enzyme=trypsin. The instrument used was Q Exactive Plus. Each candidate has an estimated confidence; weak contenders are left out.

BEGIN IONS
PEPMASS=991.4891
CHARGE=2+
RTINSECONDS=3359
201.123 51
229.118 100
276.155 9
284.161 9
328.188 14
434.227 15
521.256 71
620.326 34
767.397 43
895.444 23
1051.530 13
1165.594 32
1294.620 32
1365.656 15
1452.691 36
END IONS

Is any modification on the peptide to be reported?
Nope.

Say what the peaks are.
276.155 y2 +EK, 434.227 y4 +SA, 521.256 y5 +S, 620.326 y6 +V, 767.397 y7 +F, 895.444 y8 +Q, 1051.530 y10 +GV, 1165.594 y11 +N, 1294.620 y12 +E, 1365.656 y13 +A, 1452.691 y14 +S, 229.118 b2 +VE, 328.188 b3 +V, 201.123 a2

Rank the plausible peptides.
{"VEVTTSAENGVQFVSSAEK": 0.99}

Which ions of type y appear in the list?
y2, y4, y5, y6, y7, y8, y10, y11, y12, y13 and y14.